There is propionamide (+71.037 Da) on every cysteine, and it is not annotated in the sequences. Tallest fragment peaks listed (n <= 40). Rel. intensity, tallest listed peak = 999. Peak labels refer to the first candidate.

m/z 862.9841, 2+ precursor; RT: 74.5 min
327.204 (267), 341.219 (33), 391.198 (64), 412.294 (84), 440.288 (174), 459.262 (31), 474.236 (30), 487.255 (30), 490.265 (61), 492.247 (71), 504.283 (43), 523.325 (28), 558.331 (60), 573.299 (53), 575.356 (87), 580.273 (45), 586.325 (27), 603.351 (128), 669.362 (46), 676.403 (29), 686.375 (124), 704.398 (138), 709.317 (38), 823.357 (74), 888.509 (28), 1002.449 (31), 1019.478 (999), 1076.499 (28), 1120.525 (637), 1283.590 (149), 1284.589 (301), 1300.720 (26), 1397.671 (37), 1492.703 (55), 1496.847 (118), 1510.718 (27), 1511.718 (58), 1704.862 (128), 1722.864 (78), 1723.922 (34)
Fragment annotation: 888.509 = y8, 1300.720 = y12, 1496.847 = y14 +PV
Possible peptides:
#1 IDPVNGQITTIAVLDR | uncertain
Measured neutral mass: 1723.954 Da

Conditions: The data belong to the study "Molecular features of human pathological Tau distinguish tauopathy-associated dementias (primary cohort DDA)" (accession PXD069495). The biological material was derived from Homo sapiens. The sample: material: cerebral cortex; clinical group: chronic traumatic encephalopathy; extract: sarkosyl-insoluble fraction. Digest: trypsin. Measured on timsTOF Pro.